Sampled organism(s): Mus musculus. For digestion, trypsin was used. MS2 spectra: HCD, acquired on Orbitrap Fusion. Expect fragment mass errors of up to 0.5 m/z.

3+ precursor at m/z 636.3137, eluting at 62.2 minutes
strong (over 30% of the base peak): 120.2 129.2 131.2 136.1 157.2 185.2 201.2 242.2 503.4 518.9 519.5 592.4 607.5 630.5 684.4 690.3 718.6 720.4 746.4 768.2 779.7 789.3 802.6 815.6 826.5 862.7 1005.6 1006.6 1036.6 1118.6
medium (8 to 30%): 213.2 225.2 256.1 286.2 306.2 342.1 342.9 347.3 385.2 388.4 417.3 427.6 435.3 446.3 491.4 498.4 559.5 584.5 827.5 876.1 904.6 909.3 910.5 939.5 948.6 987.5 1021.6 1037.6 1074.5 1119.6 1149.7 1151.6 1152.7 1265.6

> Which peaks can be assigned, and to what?
388.4 y3 +IKK; 491.4 y4 +C; 592.4 y5 +T; 720.4 y6 +Q; 417.3 y7^2 +I; 948.6 y8 +D; 1005.6 y9 +G; 503.4 y9^2; 1118.6 y10 +L; 718.6 y13^2 +CDV; 826.5 y15^2 +ES; 910.5 y17^2 +PA; 607.5 y17^3; 185.2 b2 +SP; 256.1 b3 +A; 385.2 b4 +E; 690.3 b7 +SCD; 789.3 b8 +V; 1074.5 b11 +LGD; 157.2 a2; 630.5 p-H2O^3; 1006.6 y9 13C; 1119.6 y10 13C

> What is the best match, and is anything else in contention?
SPAESCDVLGDIQTCIKK [almost certain, 99%]

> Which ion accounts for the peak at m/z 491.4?
The annotation at m/z 491.4 is y4, which stands for the last 4 residues (CIKK), charge 1+.

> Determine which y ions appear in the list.
y3, y4, y5, y6, y7, y8, y9, y10, y13, y15 and y17.

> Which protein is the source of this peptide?
Myb-binding protein 1A (Mybbp1a, Q7TPV4), residues 607 to 624.

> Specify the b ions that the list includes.
b2, b3, b4, b7, b8 and b11.